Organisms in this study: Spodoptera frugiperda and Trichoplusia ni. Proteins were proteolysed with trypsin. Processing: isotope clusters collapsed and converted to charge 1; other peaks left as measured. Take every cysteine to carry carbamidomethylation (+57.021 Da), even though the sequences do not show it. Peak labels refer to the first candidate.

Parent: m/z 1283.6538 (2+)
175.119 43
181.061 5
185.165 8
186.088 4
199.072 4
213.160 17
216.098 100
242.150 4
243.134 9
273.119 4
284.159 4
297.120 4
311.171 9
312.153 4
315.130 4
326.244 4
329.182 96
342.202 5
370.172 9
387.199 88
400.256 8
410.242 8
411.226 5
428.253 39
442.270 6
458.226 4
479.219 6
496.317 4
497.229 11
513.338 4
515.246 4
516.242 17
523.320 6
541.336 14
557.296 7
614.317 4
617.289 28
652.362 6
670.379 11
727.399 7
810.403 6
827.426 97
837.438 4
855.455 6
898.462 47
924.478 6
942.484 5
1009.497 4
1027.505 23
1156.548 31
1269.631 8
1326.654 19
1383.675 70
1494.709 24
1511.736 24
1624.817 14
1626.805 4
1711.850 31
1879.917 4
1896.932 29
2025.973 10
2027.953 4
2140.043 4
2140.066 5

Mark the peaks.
[(175.119, "y1 +R"), (387.199, "y3 +PD"), (516.242, "y4 +E"), (617.289, "y5 +T"), (827.426, "y7 +PI"), (898.462, "y8 +A"), (1027.505, "y9 +E"), (1156.548, "y10 +E"), (1269.631, "y11 +I"), (1326.654, "y12 +G"), (1383.675, "y13 +G"), (1511.736, "y14 +Q"), (1624.817, "y15 +L"), (1711.850, "y16 +S"), (1896.932, "y18 +GQ"), (2025.973, "y19 +E"), (216.098, "b2 +SQ"), (329.182, "b3 +I"), (428.253, "b4 +V"), (541.336, "b5 +L"), (670.379, "b6 +E"), (727.399, "b7 +G"), (855.455, "b8 +Q"), (942.484, "b9 +S"), (273.119, "y2-NH3"), (370.172, "y3-NH3"), (810.403, "y7-NH3"), (1009.497, "y9-H2O"), (1494.709, "y14-NH3"), (1879.917, "y18-NH3"), (199.072, "b2-NH3"), (311.171, "b3-H2O"), (312.153, "b3-NH3"), (410.242, "b4-H2O"), (411.226, "b4-NH3"), (523.320, "b5-H2O"), (652.362, "b6-H2O"), (924.478, "b9-H2O"), (400.256, "a4"), (513.338, "a5"), (185.165, "int IV-CO"), (186.088, "int GQ"), (213.160, "int IV"), (242.150, "int QI"), (243.134, "int LE"), (297.120, "int EGQ-H2O"), (315.130, "int EGQ"), (326.244, "int IVL"), (342.202, "int VLE")]

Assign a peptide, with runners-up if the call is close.
1. SQIVLEGQSLQGGIEEAPITEPDR (prob. 0.99)

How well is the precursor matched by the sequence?
theoretical_mz=1283.6534; error=+0.3 ppm.

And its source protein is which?
Phosphorylase b kinase regulatory subunit (LOC118263639, A0A9R0E977, Spodoptera frugiperda), residues 1039 to 1062.

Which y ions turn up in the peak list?
y1, y3, y4, y5, y7, y8, y9, y10, y11, y12, y13, y14, y15, y16, y18 and y19.

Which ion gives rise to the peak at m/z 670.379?
The ion b6 accounts for m/z 670.379: the first 6 residues (SQIVLE), charge 1+.